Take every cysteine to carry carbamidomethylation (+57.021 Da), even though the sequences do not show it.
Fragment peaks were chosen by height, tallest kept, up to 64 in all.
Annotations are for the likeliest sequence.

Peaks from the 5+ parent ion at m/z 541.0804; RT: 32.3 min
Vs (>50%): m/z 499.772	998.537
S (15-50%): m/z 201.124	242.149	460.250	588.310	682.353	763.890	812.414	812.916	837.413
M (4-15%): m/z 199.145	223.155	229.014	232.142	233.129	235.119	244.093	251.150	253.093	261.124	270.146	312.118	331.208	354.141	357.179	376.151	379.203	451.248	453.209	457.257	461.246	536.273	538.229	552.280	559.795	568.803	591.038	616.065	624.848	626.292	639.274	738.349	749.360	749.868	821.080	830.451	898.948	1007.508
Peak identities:
ion	m/z
y2 +GR	232.14
y3 +V	331.21
y4 +E	460.25
y5 +Q	588.31
y7 +NK	830.45
y8 2+ +A	451.25
y9 +P	998.54
y9 2+	499.77
y10 3+ +H	379.20
y11 2+ +I	624.85
y12 2+ +D	682.35
y13 2+ +Y	763.89
y14 2+ +P	812.41
b3 +AGL	242.15
y10-NH3 2+	559.80
VV internal	199.15
VT internal	201.12
IH-CO internal	223.16
PY-CO internal	233.13
HP internal	235.12
IH internal	251.15
HD internal	253.09
PY internal	261.12
THD internal	354.14
QEV internal	357.18
DPY internal	376.15
VTHD internal	453.21
PYDIH internal	626.29
y14 2+ isotope	812.92
First choice: AGLVVTHDIGDPYDIHPANKQEVGR
Confidence in the match: near certain, 99%
Formula: C118H185N35O38; Mass error: +1.3 ppm; Intensity explained: 76%; Backbone bonds with an ion: 13 of 24; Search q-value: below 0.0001; Protein's organism: Caulobacter vibrioides; Neutral mass: 2700.366 Da; Residues whose order the peaks leave open: A1-L3, V4-D11, N19-K20, G24-R25

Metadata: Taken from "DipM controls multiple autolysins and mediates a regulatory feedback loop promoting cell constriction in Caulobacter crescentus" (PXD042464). Organism(s): Caulobacter vibrioides. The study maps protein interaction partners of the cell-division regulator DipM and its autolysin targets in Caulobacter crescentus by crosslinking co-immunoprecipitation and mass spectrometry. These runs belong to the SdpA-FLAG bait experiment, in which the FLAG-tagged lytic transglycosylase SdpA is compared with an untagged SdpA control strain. Experimental condition: strain: NA1000 derivative; material: cells; extract: anti-FLAG co-immunoprecipitation after formaldehyde crosslinking. For digestion, trypsin was used. For these measurements the instrument was Q Exactive Plus and fragmentation was done by HCD.